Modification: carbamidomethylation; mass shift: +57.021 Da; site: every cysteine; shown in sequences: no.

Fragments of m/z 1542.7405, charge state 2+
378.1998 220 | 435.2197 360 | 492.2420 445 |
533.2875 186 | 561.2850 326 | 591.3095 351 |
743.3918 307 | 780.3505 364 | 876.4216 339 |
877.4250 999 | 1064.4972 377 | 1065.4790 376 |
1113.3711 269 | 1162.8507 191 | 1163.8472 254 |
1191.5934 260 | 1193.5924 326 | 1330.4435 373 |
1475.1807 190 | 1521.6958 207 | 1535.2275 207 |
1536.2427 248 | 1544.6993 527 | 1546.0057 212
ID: HFYLSIDGMPEEVVFEPLNEFVGGGSSK
Posterior probability: 0.45
Alternative assignments: HFYLSIDGMPEEVVFEPLNEFVSGGGSK (confidence 0.45)
Different peptides fit this precursor.
Observed mass: 3083.466 Da
Fragment assignments, taking the likeliest candidate:
378.1998  y4
435.2197  y5
492.2420  y6
533.2875  a4
561.2850  b4
591.3095  y7
743.3918  b6-H2O
876.4216  b7
1064.4972  b9
1191.5934  y12

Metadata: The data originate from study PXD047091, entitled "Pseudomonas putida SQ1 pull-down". The sample under study is from Pseudomonas putida. Sample details: strain: SQ1; material: cell lysate; medium: sulfoquinovose; extract: streptavidin pull-down, on-bead digest. The peptides result from digestion with trypsin. MS instrument: Bruker Daltonics timsTOF series.